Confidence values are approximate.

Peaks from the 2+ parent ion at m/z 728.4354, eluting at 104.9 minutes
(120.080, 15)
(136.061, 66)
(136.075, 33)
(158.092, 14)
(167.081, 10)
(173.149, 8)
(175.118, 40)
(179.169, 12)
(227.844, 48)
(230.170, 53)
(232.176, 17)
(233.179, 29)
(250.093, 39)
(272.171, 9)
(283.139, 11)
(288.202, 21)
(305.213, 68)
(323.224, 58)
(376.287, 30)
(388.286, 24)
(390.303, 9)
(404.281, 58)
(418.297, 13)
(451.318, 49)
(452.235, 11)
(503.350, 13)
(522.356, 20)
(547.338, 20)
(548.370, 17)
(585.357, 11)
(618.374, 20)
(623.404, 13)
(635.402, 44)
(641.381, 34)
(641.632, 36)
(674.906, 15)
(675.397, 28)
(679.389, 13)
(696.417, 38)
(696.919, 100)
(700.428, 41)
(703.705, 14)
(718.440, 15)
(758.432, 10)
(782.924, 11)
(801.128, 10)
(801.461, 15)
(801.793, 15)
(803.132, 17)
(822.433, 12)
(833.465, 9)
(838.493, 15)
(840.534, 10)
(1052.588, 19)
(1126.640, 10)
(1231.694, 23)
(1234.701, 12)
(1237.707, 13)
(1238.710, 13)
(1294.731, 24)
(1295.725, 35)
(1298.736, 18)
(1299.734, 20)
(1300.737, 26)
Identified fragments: 305.213 [intact tag], 376.287 [a1], 404.281 [b1], 451.318 [y1], 503.350 [b2], 522.356 [y2], 618.374 [b3], 623.404 [y3], 833.465 [b5], 838.493 [y5], 1052.588 [y7]
First choice: (tmtpro)-VVDNTTAK(tmtpro), 99%
Modifications: a TMTpro tag on the N-terminus and a TMTpro tag on K8
Precursor error: -1.9 ppm
Explained intensity: 20%
Residues the ladder does not order: N4-T5

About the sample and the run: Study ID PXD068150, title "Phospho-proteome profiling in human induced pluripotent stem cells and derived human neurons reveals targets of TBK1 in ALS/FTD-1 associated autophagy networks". The sample was prepared from Homo sapiens. Sample details: method: TMTpro 18-plex, Orbitrap HCD MS2. Protease for the digest: trypsin. Peptide fragmentation: HCD.